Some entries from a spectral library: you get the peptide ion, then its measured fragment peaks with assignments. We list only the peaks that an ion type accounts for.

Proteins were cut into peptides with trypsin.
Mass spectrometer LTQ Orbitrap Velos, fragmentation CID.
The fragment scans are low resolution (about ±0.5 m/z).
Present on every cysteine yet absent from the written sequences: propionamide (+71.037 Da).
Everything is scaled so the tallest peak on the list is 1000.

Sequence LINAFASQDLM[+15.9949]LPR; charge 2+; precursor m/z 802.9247
272.11  276 y2
385.23  312 y3
412.42  82 b4
532.30  314 y4
559.37  153 b5
613.49  147 b6-NH3
630.40  196 b6
645.40  189 y5
689.96  338 y12++
717.57  100 b7
760.42  490 y6
761.53  116 y6 isotope
845.53  110 b8
888.51  273 y7
889.55  94 y7 isotope
960.66  122 b9
975.56  1000 y8
976.57  273 y8 isotope
1046.57  890 y9
1047.57  292 y9 isotope
1056.61  81 b10-NH3
1073.69  226 b10
1074.67  120 b10 isotope
1193.65  405 y10
1194.63  142 y10 isotope
1202.68  79 b11-H2O
1220.64  392 b11
1221.74  170 b11 isotope
1264.75  106 y11
1315.73  76 b12-H2O
1316.75  130 b12-NH3
1333.74  697 b12
1334.81  336 b12 isotope
Est. probability: 99%

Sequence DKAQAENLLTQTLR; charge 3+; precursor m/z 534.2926
226.14  56 b2-H2O
244.12  51 b2
288.20  129 y2
309.69  136 y5++
379.39  59 b7++
389.30  183 y3
435.79  454 b8++
443.22  71 b4
492.36  766 b9++
499.39  57 y4-H2O
517.34  285 y4
542.92  85 b10++
600.40  135 y5-H2O
601.51  54 y5-H2O isotope
618.36  1000 y5
619.37  169 y5 isotope
643.40  77 b6
670.54  283 y12-H2O++
731.48  260 y6
732.44  60 y6 isotope
743.65  338 y13++
757.42  225 b7
758.48  72 b7 isotope
870.54  278 b8
871.42  52 b8 isotope
983.61  129 b9
Est. probability: 99%

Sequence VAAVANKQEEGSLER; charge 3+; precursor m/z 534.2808
171.10  36 b2
242.04  54 b3
341.16  45 b4
412.22  21 b5
456.33  73 b9++
504.31  30 y4
520.74  78 b10++
561.31  108 y5
562.38  25 y5 isotope
595.45  122 y10++
631.00  514 y11++
654.38  13 b7
680.52  260 y12++
690.36  49 y6
707.12  93 y13-H2O++
716.04  1000 y13++
751.56  118 y14++
819.39  21 y7
911.51  13 b9
Est. probability: 99%